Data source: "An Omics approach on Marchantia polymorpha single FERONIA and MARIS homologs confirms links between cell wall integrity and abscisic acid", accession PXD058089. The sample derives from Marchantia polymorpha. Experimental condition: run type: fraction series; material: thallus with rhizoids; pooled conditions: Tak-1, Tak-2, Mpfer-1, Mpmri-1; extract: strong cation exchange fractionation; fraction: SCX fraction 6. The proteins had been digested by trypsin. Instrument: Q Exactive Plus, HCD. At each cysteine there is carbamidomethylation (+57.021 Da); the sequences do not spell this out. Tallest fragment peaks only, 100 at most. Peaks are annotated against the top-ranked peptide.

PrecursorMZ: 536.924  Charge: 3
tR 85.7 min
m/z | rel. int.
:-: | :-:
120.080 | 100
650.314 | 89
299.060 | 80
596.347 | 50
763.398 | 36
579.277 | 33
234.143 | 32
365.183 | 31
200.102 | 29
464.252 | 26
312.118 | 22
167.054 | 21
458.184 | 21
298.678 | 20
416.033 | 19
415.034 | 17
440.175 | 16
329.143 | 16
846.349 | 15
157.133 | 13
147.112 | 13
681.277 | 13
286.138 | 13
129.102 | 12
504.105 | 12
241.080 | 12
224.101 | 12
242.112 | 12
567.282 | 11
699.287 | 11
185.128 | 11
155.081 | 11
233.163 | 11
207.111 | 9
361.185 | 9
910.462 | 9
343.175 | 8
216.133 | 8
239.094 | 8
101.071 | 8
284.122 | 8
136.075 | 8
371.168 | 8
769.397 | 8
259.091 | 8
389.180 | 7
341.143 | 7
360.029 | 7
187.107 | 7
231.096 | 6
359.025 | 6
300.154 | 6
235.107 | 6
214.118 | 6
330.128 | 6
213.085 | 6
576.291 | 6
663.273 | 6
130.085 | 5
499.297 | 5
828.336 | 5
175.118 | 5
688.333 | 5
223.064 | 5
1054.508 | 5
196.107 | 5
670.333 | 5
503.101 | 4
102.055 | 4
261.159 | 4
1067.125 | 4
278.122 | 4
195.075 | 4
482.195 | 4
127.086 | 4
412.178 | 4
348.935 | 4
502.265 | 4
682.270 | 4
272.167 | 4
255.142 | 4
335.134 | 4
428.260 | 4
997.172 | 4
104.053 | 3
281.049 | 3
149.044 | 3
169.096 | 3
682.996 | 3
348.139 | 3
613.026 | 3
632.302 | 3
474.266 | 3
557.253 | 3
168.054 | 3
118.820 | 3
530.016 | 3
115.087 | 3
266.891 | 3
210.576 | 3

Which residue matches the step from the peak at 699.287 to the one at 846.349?
The gap amounts to 147.062; the matching residue is phenylalanine (F) at residue mass 147.068.

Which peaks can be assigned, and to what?
147.11 -> y1, 234.14 -> y2, 365.18 -> y3, 464.25 -> y4, 579.28 -> y5, 650.31 -> y6, 763.40 -> y7, 910.46 -> y8, 1054.51 -> y10, 576.29 -> y11^2+, 259.09 -> b2, 330.13 -> b3, 458.18 -> b4, 699.29 -> b7, 846.35 -> b8, 129.10 -> y1-18, 130.09 -> y1-17, 216.13 -> y2-18, 632.30 -> y6-18, 567.28 -> y11-18^2+, 241.08 -> b2-18, 312.12 -> b3-18, 440.18 -> b4-18, 681.28 -> b7-18, 682.27 -> b7-17, 102.06 -> a1, 231.10 -> a2, 127.09 -> internal-PG-28, 155.08 -> internal-PG, 157.13 -> internal-LA-28, 185.13 -> internal-LA, 200.10 -> internal-AQ, 207.11 -> internal-SF-28, 224.10 -> internal-PGS-18, 233.16 -> internal-FL-28, 235.11 -> internal-SF, 242.11 -> internal-PGS, 261.16 -> internal-FL, 286.14 -> internal-ADV, 300.15 -> internal-LAD, 329.14 -> internal-EAQ, 389.18 -> internal-PGSF, 502.27 -> internal-PGSFL, 101.07 -> immonium Q, 104.05 -> immonium M, 120.08 -> immonium F

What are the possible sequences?
EEAQPGSFLADVMSK - secure

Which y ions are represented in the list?
y1, y2, y3, y4, y5, y6, y7, y8, y10 and y11.

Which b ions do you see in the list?
b2, b3, b4, b7 and b8.

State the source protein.
CBS domain-containing protein (AXG93_2145s1340, A0A176W059), residues 113 to 127; the same sequence is also encoded elsewhere (other genes: 1).

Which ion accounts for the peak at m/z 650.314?
The peak at m/z 650.314 is y6: the last 6 residues (ADVMSK), charge 1+.